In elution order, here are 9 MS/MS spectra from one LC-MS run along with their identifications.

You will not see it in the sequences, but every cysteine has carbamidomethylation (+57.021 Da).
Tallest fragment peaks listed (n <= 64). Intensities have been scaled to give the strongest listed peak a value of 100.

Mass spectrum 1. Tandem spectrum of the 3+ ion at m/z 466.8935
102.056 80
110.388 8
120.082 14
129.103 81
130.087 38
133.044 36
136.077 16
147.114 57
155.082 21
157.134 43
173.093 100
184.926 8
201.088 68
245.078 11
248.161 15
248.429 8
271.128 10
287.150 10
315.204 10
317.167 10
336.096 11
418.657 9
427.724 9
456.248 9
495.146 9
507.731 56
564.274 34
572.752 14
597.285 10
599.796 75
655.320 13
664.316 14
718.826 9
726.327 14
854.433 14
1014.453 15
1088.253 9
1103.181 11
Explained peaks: y1 +K 147.114, y2 +T 248.161, y5 +YGE 597.285, y6 +E 726.327, y7 +K 854.433, y7^2+ 427.724, y8 +C 1014.453, y8^2+ 507.731, y9^2+ +L 564.274, y10^2+ +A 599.796, y11^2+ +E 664.316, b2 +AE 201.088, y1-18 129.103, y1-17 130.087, b6-18 655.320, a2 173.093, immonium E 102.056, immonium C(cam) 133.044, immonium Y 136.077
Top candidate: AEALCKEYGETK [99%]

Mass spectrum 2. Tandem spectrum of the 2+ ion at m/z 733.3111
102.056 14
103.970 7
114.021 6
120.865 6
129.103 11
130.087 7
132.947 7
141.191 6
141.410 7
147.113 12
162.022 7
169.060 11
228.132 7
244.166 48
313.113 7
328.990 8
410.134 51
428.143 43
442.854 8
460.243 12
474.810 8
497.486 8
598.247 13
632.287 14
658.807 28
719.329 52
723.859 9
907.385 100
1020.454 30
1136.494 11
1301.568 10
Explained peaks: y1 +K 147.113, y2 +P 244.166, y4 +SE 460.243, y6 +GN(+0.98) 632.287, y7 +S 719.329, y9 +GM 907.385, y10 +L 1020.454, y1-18 129.103, y1-17 130.087, b2-18 169.060, b4-18 313.113, b5-18 428.143, b7-18 598.247, a1 102.056
Top candidate: EGGSDLGMSGN(+0.98)SEPK [99%]

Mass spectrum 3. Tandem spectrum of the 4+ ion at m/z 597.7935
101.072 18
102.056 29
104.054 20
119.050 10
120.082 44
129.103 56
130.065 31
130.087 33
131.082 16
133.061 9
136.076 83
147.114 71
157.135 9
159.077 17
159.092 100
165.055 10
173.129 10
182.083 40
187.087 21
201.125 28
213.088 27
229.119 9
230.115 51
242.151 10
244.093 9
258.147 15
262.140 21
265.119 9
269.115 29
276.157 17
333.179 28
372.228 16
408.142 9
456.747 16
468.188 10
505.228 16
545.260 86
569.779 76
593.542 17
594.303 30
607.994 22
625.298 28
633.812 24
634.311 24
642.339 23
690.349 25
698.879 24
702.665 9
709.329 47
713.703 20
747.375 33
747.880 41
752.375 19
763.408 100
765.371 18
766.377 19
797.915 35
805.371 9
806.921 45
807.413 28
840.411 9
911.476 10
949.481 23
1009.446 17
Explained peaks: y1 +K 147.114, y2 +D 262.140, y3 +A 333.179, y5 +PD 545.260, y10^2+ 569.779, y11^2+ +Q 633.812, y12^2+ +I 690.349, y13^2+ +N 747.375, y14^2+ +W 840.411, b4 468.188, b6 +QL 709.329, b8 +WN 1009.446, b8^2+ 505.228, b12^2+ 752.375, y1-18 129.103, y1-17 130.087, y11-17^2+ 625.298, b13-18^2+ 807.413, parent-17^4+ 593.542, PRQPD internal 594.303, immonium Q 101.072, immonium E 102.056, immonium W 159.092, y11^2+ 13C 634.311, y13^2+ 13C 747.880
Top candidate: NSHEQLWNIQPRQPDPDADK [99%]

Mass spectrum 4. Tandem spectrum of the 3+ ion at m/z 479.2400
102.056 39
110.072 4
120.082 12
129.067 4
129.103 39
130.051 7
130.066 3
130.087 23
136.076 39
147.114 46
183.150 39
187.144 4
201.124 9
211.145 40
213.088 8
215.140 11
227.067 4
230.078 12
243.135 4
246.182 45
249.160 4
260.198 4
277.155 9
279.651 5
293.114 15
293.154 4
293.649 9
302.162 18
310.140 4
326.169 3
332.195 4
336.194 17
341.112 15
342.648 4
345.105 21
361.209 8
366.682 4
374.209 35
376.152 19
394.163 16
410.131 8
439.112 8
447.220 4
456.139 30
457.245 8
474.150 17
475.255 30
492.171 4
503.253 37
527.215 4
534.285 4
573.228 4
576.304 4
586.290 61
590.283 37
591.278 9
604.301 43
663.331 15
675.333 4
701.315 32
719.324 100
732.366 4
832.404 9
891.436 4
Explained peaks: y1 +K 147.114, y2 +V 246.182, y3 +D 361.209, y4 +N 475.255, y5 +D 590.283, y6 +E 719.324, y7 +I 832.404, b2 +PL 211.145, b3 +Y 374.209, b4 +E 503.253, b5 +T 604.301, y1-18 129.103, y1-17 130.087, y4-18 457.245, y6-18 701.315, b5-18 586.290, a2 183.150, a5 576.304, TI-28 internal 187.144, TI internal 215.140, DN internal 230.078, IE internal 243.135, LY-28 internal 249.160, LY internal 277.155, YE internal 293.114, DND internal 345.105, YET-18 internal 376.152, YET internal 394.163, EDND internal 474.150, immonium E 102.056, immonium Y 136.076
Top candidate: PLYETIEDNDVK [99%]

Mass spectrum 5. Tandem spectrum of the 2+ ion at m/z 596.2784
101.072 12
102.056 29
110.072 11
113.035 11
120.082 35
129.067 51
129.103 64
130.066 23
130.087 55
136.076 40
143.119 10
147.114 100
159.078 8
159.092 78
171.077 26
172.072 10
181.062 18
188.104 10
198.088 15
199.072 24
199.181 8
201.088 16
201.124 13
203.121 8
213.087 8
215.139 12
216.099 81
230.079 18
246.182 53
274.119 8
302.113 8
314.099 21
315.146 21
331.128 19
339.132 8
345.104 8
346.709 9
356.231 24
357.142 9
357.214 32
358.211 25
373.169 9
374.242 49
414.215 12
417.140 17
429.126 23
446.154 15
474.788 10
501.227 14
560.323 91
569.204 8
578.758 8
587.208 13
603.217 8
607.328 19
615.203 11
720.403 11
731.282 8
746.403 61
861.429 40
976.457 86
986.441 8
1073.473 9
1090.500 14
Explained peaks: y1 +K 147.114, y2 +V 246.182, y3 +Q 374.242, y4 +W 560.323, y5 +W 746.403, y6 +D 861.429, y7 +D 976.457, y8 +N 1090.500, b2 +TN 216.099, b3 +D 331.128, b4 +D 446.154, y1-18 129.103, y1-17 130.087, y3-18 356.231, y3-17 357.214, y8-17 1073.473, b2-18 198.088, b2-17 199.072, b3-17 314.099, b4-17 429.126, b5-17 615.203, a2 188.104, ND internal 230.079, DW-28 internal 274.119, DW internal 302.113, WQ internal 315.146, NDD internal 345.104, WW internal 373.169, WQV internal 414.215, DDW internal 417.140, WWQ internal 501.227, immonium Q 101.072, immonium W 159.092
Top candidate: TNDDWWQVK [99%]

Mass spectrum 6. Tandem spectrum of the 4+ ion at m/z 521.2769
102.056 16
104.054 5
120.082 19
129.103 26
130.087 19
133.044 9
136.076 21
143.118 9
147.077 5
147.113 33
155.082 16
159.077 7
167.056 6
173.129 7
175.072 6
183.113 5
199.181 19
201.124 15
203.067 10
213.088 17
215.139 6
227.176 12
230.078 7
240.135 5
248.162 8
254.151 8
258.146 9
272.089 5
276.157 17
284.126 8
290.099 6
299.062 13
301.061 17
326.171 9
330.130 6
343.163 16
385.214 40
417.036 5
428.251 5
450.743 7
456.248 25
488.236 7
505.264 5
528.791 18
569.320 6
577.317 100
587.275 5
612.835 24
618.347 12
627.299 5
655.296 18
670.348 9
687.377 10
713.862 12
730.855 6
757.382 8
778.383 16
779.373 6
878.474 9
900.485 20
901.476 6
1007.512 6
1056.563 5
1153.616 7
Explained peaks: y1 +K 147.113, y2 +E 276.157, y7 900.485, y7^2+ 450.743, y9^2+ +GV 528.791, y10 +P 1153.616, y10^2+ 577.317, y10^3+ 385.214, y11^2+ +A 612.835, y12^2+ +D 670.348, y13^2+ +S 713.862, y14^2+ +S 757.382, b2 +IL 227.176, b4 +ND 456.248, y1-18 129.103, y1-17 130.087, y2-18 258.146, a2 199.181, a4 428.251, SS-28 internal 147.077, PG internal 155.082, LS-28 internal 173.129, SS internal 175.072, LS-18 internal 183.113, LS internal 201.124, SD internal 203.067, ND internal 230.078, PGV internal 254.151, SSD-18 internal 272.089, DAP internal 284.126, SSD internal 290.099, LND internal 343.163, immonium E 102.056
Top candidate: ILNDLSSDAPGVPRIEEEK [99%]

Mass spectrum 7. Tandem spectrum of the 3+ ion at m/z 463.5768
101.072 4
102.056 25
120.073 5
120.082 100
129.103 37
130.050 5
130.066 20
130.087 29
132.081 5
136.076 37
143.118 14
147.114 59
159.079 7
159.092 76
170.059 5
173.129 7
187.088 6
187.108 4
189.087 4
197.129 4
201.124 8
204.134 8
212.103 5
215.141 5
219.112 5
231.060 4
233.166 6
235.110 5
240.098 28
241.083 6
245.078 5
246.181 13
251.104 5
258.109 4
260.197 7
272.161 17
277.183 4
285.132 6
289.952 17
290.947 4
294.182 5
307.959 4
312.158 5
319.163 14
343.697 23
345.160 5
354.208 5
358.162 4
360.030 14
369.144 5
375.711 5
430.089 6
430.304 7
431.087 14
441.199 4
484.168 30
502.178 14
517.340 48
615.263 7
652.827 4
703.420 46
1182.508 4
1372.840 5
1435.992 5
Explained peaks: y1 +K 147.114, y2 +V 246.181, y4 +AL 430.304, y5 +S 517.340, y6 +W 703.420, b2 +EQ 258.109, b4 +ED 502.178, b5 +I 615.263, y1-18 129.103, y1-17 130.087, y6-17^2+ 343.697, b2-18 240.098, b2-17 241.083, b3-18 369.144, b4-18 484.168, a1 102.056, ED internal 245.078, SAL internal 272.161, EDI internal 358.162, immonium Q 101.072, immonium W 159.092
Top candidate: EQEDIAWSALVK [99%]

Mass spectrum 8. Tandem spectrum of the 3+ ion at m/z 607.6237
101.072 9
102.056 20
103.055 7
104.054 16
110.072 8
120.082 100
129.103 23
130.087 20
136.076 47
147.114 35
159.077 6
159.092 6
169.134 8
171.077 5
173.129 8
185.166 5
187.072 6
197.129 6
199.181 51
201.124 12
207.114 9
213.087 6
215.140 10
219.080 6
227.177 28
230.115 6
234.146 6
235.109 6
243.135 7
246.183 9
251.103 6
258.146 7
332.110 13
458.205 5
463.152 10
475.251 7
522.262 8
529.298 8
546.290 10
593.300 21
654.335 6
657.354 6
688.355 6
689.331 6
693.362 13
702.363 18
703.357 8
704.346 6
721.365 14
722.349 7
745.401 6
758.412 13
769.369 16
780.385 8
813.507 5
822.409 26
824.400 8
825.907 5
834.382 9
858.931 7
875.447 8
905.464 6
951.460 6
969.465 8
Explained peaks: y1 +K 147.114, y2 +V 246.183, y4 +M(+15.99)E 522.262, y5 +A 593.300, y6 +Q 721.365, y7 +T 822.409, b2 +LL 227.177, y1-18 129.103, y1-17 130.087, y5-64 529.298, y7-64 758.412, y8-18 951.460, b7-18 834.382, a2 199.181, MS internal 219.080, TQ internal 230.115, SED internal 332.110, MSED internal 463.152, immonium Q 101.072, immonium E 102.056, immonium M 104.054, immonium F 120.082, immonium Y 136.076
Top candidate: LLMSEDYFTQAM(+15.99)EVK [99%]

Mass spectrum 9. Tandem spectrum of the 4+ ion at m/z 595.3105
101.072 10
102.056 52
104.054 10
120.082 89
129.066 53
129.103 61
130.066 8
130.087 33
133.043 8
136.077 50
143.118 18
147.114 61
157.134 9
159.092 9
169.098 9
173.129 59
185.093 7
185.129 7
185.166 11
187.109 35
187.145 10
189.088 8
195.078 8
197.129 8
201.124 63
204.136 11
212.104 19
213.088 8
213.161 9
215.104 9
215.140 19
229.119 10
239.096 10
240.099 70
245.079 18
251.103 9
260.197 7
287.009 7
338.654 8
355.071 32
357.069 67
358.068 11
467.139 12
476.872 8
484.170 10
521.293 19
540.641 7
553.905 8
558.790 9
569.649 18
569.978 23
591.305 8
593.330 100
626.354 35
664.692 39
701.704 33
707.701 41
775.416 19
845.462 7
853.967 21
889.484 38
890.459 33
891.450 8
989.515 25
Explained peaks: y1 +K 147.114, y2 +I 260.197, y5 +SSS 521.293, y14^3+ 540.641, y15^2+ +S 853.967, y15^3+ 569.649, y16^2+ +A 889.484, y16^3+ 593.330, y17^3+ +V 626.354, y18^3+ +D 664.692, y19^3+ +E 707.701, y1-18 129.103, y1-17 130.087, y10-17^2+ 558.790, y15-17^2+ 845.462, b2-18 240.099, b4-18 484.170, a1 102.056, immonium Q 101.072, y15^3+ 13C 569.978
Top candidate: EQEDVASTTRKELQELSSSIK [90%]

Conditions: Species: Homo sapiens. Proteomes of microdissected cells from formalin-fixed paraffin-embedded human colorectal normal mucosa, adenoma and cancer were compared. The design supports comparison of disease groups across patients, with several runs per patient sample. Recorded for this sample: material: colorectal tissue, microdissected cells (FFPE); clinical group: adenoma. Digest: trypsin. Fragmentation: HCD.